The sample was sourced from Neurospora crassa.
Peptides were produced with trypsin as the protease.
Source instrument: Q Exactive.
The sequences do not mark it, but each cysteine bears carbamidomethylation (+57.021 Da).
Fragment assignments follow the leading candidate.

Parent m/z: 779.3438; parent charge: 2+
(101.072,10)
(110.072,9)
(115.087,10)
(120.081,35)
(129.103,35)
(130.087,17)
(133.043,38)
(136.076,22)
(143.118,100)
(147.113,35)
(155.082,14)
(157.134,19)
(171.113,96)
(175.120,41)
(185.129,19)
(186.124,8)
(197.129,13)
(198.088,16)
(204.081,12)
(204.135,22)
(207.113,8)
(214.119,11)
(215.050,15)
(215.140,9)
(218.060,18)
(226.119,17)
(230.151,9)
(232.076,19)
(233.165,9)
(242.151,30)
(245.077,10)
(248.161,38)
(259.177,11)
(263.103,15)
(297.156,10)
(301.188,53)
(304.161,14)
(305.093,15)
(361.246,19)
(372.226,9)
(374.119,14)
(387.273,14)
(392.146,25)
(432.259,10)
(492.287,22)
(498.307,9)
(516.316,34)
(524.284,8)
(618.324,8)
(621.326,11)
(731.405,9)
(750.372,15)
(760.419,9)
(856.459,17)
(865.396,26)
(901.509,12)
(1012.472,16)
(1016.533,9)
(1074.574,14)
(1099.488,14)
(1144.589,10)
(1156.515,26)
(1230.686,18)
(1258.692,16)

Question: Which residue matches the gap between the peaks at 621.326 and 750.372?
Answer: Gap: 129.046 | Match: glutamate (E) | Residue mass: 129.043

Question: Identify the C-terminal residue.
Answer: K (lysine).

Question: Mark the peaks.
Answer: y1+ +K 147.11; y2+ +T 248.16; y3+ +L 361.25; y4+ +M 492.29; y5+ +E 621.33; y6+ +E 750.37; y7+ +D 865.40; y8+ +F 1012.47; y9+ +S 1099.49; y10+ +G 1156.52; b2+ +GL 171.11; b3+ +A 242.15; y1-H2O+ 129.10; y1-NH3+ 130.09; y2-H2O+ 230.15; a2+ 143.12; internal CGS 305.09; internal DEE 374.12; internal FDE 392.15; Imm-F 120.08; Imm-C(cam) 133.04

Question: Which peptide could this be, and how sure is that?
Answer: GLACGSFDEEMLTK 0.90

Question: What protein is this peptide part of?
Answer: Membrane-associated progesterone receptor component 1 (NCU07286, Q7S981), residues 113 to 126.

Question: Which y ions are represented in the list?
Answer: y1, y2, y3, y4, y5, y6, y7, y8, y9 and y10.

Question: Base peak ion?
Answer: Ion: a2+. m/z: 143.118. Corresponds to the first 2 residues (GL), charge 1+, minus CO.

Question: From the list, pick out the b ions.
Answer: b2 and b3.